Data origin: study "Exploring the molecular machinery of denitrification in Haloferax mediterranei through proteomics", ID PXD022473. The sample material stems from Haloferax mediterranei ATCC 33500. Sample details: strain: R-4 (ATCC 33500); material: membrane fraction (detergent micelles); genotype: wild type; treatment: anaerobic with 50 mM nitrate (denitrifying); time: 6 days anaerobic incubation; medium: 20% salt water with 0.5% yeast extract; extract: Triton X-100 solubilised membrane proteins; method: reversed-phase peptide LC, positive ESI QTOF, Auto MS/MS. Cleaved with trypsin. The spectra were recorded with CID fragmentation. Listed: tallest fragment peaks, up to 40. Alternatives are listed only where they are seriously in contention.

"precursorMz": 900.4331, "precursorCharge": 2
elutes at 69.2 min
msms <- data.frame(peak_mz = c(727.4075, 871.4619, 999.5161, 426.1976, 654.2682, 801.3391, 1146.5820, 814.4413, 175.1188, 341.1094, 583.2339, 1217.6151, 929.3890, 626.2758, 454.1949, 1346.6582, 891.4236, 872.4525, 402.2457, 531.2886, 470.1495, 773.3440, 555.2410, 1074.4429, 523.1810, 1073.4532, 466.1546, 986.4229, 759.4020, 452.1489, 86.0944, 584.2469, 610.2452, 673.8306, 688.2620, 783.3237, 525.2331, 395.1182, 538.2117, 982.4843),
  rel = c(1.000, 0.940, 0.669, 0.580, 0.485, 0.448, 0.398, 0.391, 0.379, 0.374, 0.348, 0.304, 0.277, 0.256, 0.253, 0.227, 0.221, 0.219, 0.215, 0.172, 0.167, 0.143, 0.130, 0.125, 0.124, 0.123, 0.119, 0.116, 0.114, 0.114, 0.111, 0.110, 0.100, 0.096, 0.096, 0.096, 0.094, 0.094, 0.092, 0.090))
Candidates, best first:
  N(-nh3)GEGIEAFQGSPVENLR (moderate)
Precursor neutral mass: 1798.852 Da
Fragment annotation:
mz,ion
86.0944,imm(L/I)
175.1188,y1+
341.1094,b4+
402.2457,y3+
426.1976,a5+
454.1949,b5+
531.2886,y4+
555.2410,a6+
583.2339,b6+
626.2758,a7+
654.2682,b7+
673.8306,y12++
727.4075,y6+
773.3440,a8+
783.3237,b8-H2O+
801.3391,b8+
814.4413,y7+
871.4619,y8+
891.4236,prec-H2O++
929.3890,b9+
982.4843,y9-NH3+
986.4229,b10+
999.5161,y9+
1073.4532,b11+
1146.5820,y10+
1217.6151,y11+
1346.6582,y12+